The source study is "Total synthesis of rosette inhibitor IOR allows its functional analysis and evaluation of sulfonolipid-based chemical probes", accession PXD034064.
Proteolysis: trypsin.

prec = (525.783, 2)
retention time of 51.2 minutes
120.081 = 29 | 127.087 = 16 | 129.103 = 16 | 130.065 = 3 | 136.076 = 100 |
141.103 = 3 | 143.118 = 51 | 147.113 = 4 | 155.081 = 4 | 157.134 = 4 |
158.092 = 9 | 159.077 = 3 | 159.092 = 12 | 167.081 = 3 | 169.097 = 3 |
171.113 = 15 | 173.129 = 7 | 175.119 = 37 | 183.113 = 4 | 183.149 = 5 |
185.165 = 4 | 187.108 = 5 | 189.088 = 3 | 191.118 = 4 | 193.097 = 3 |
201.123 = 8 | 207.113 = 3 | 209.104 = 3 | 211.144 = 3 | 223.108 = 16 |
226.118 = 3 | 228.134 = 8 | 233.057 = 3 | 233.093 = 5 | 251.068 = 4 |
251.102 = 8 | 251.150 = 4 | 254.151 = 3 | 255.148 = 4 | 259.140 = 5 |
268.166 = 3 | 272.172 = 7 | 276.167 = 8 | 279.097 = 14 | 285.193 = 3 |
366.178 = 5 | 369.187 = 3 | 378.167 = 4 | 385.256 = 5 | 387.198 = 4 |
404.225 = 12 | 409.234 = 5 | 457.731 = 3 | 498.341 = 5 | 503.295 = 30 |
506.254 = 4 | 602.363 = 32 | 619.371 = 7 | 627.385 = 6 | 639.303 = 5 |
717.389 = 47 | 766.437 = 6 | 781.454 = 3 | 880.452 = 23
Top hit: GLYDVVQTR (very strong, 99%)
Formula: C46H75N13O15
Theoretical neutral mass: 1049.5506 Da
Matched intensity: 61%
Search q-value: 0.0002
Source protein: SEC7 domain-containing protein (PTSG_05249, F2UAX7)
Species: Salpingoeca rosetta
Precursor neutral mass: 1049.551 Da
Order taken from the database: G1-L2
Ion assignments: 136.076: Imm-Y; 143.118: a2; 158.092: y1-NH3; 171.113: b2; 175.119: y1; 228.134: internal VQ; 251.102: internal YD-CO; 259.140: y2-NH3; 276.167: y2; 279.097: internal YD; 378.167: internal YDV; 387.198: y3-NH3; 404.225: y3; 503.295: y4; 602.363: y5; 717.389: y6; 880.452: y7